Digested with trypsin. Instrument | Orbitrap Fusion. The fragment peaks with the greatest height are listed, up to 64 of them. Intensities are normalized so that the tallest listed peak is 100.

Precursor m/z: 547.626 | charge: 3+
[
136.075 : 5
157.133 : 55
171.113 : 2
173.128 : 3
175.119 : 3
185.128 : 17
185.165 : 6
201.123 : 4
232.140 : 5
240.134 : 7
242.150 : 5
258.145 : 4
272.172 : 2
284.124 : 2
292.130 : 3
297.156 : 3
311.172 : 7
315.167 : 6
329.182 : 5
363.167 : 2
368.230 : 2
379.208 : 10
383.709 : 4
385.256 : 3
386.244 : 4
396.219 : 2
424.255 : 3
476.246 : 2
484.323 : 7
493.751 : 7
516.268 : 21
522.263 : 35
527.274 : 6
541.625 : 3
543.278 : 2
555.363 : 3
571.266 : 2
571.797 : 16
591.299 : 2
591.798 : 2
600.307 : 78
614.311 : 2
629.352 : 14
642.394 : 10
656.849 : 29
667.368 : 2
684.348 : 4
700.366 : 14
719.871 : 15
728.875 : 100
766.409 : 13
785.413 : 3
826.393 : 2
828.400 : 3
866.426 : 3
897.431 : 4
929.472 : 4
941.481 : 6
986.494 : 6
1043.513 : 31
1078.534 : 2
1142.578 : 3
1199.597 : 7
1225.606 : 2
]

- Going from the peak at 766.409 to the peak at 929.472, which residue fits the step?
  The distance between the peaks is 163.063, which fits the residue mass of tyrosine (Y), 163.063.

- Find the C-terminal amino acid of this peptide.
  R, that is, arginine.

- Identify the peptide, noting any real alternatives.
  ALGSLGVGGYHLHFGR [secure]

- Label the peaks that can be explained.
  175.119 y(1)
232.140 y(2)
379.208 y(3)
516.268 y(4)
629.352 y(5)
766.409 y(6)
383.709 y(6)^2
929.472 y(7)
986.494 y(8)
493.751 y(8)^2
1043.513 y(9)
522.263 y(9)^2
1142.578 y(10)
571.797 y(10)^2
1199.597 y(11)
600.307 y(11)^2
656.849 y(12)^2
700.366 y(13)^2
728.875 y(14)^2
785.413 y(15)^2
185.128 b(2)
242.150 b(3)
329.182 b(4)
591.798 y(11)-NH3^2
719.871 y(14)-H2O^2
311.172 b(4)-H2O
424.255 b(5)-H2O
157.133 a(2)
541.625 p-H2O^3
171.113 LG internal
173.128 SL-CO internal
201.123 SL internal
240.134 LGS-H2O internal
258.145 LGS internal
315.167 GSLG internal
136.075 imm. Y

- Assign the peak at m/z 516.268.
  Ion y(4) is the peak at m/z 516.268: the last 4 residues (HFGR), charge 1+.